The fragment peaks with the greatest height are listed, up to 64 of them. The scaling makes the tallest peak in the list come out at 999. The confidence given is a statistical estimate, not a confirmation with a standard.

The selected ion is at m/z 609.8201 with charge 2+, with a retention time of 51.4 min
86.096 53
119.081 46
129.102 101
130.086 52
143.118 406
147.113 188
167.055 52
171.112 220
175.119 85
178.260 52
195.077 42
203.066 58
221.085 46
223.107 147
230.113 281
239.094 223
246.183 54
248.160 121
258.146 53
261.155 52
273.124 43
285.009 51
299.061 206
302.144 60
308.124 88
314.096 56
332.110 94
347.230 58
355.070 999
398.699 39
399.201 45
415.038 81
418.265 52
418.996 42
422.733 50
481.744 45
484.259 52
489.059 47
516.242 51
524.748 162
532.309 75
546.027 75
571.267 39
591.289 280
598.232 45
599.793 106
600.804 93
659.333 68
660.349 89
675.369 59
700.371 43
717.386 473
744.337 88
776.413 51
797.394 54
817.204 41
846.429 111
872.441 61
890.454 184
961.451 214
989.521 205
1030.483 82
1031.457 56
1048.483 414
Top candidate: TQVNTGGESVVK, probability 99%
Formula: C50H87N15O20; Calculated mass: 1217.6252 Da; Precursor mass error: +0.4 ppm; Share of listed intensity explained: 17%; Backbone bonds with an ion: 6 of 11; Neutral mass: 1217.626 Da; Stretches of unproven order: T1-Q2, G6-V10
Peak assignments: 129.102 = y1-H2O, 130.086 = y1-NH3, 147.113 = y1, 230.113 = b2, 246.183 = y2, 600.804 = p-H2O++, 675.369 = y7, 776.413 = y8, 872.441 = y9-H2O, 890.454 = y9, 989.521 = y10

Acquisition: Sample conditions: organism: Saccharomyces cerevisiae. Protease: trypsin. The experiment used HCD for fragmentation.